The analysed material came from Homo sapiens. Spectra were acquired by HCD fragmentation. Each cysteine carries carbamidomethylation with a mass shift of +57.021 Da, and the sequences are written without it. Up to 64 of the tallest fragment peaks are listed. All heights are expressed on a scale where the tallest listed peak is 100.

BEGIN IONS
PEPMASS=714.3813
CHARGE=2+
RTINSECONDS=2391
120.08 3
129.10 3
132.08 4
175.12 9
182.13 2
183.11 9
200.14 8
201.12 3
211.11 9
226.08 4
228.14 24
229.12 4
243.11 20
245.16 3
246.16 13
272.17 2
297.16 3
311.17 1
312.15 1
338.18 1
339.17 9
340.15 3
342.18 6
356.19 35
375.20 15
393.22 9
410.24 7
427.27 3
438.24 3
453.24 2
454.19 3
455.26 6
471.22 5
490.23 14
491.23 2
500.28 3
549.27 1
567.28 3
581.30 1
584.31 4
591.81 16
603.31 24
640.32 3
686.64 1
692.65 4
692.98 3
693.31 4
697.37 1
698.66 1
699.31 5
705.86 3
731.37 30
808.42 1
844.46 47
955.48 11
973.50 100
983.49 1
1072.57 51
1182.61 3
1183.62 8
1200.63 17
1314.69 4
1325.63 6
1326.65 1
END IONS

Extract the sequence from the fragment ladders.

From precursor m/z 714.3813 and charge 2+, the neutral mass comes to 1426.748 Da.

y series, C-terminal end first, starting from the mass of water plus a proton (19.018):
y1 175.12: +156.10 = R
y2 246.16: +71.04 = A
y3 375.20: +129.04 = E
y4 490.23: +115.03 = D
y5 603.31: +113.08 = L/I
y6 731.37: +128.06 = Q
y7 844.46: +113.09 = L/I
y8 973.50: +129.04 = E
y9 1072.57: +99.07 = V
y10 1200.63: +128.06 = Q
Gap from the last y ion to MH+: 227.13 = tentatively A + R, or L/I + N, or Q + V, order unknown

Series: b; read from: N-terminus; start: a proton (1.007):
b2 228.14: +227.13 = tentatively A + R, or L/I + N, or Q + V, order unknown
b3 356.19: +128.05 = Q
b4 455.26: +99.07 = V
b5 584.31: +129.05 = E
b 1182.61: +598.30 = residues not identified by this step
Mass difference, last b ion to MH+ minus H2O: 227.13 = tentatively A + R, or L/I + N, or Q + V, order unknown

Combined: (227.13 Da)QVELQLDEAR. These steps give only the mass of each gap. Read L as L or I.

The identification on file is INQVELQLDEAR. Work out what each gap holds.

227.13 = IN (calculated 227.127)
Peptide mass: 1426.742 Da (calculated).

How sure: very high, 99%
Fragment annotation:
175.12 y1
200.14 a2
201.12 internal-VE-28
211.11 b2-17
228.14 b2
229.12 internal-VE
243.11 internal-NQ
246.16 y2
338.18 b3-18
339.17 b3-17
342.18 internal-NQV
356.19 b3
375.20 y3
427.27 a4
438.24 b4-17
455.26 b4
471.22 internal-NQVE
490.23 y4
567.28 b5-17
584.31 b5
591.81 y10-18^2
603.31 y5
731.37 y6
808.42 b7-17
844.46 y7
955.48 y8-18
973.50 y8
1072.57 y9
1182.61 b10
1200.63 y10